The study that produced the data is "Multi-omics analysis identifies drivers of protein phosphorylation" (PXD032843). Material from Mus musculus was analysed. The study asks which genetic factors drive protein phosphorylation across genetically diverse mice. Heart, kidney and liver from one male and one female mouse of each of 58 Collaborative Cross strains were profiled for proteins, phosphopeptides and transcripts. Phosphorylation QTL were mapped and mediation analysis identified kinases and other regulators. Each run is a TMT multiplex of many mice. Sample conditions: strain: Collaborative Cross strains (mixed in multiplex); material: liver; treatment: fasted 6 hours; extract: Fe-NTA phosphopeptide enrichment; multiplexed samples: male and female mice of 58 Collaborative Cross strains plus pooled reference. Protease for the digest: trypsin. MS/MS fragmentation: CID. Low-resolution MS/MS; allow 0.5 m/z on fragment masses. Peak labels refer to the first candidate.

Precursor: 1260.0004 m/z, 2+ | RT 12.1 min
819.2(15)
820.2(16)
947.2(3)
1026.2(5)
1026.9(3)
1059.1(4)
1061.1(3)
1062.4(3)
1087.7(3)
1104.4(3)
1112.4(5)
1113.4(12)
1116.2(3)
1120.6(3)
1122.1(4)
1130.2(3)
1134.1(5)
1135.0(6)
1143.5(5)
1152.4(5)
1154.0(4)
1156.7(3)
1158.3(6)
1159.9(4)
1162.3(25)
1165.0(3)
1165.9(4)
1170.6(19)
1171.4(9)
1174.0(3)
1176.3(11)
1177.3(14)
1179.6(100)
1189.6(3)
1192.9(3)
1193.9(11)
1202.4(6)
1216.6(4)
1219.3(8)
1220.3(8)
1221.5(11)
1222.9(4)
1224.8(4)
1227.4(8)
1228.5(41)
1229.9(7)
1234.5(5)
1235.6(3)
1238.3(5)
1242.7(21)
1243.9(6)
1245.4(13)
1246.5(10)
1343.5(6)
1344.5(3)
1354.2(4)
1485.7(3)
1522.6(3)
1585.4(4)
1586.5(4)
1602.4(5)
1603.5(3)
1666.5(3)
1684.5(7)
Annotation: 1176.3 -> y10; 819.2 -> b5; 947.2 -> b6; 1228.5 -> b8; 1343.5 -> b9; 1130.2 -> b8-H3PO4; 1245.4 -> b9-H3PO4; 1246.5 -> b9-H3PO4 iso1; 1344.5 -> b9 iso1
Proposed peptide: [+229.1629]-C[+57.0215]TVNDQNS[+79.9663]DGYC[+57.0215]QTGTM[+15.9949]SR 75%; or [+229.1629]-C[+57.0215]TVNDQNSDGYC[+57.0215]QTGTM[+15.9949]S[+79.9663]R 5%; or something unlisted 20%
The peaks do not settle the modification site.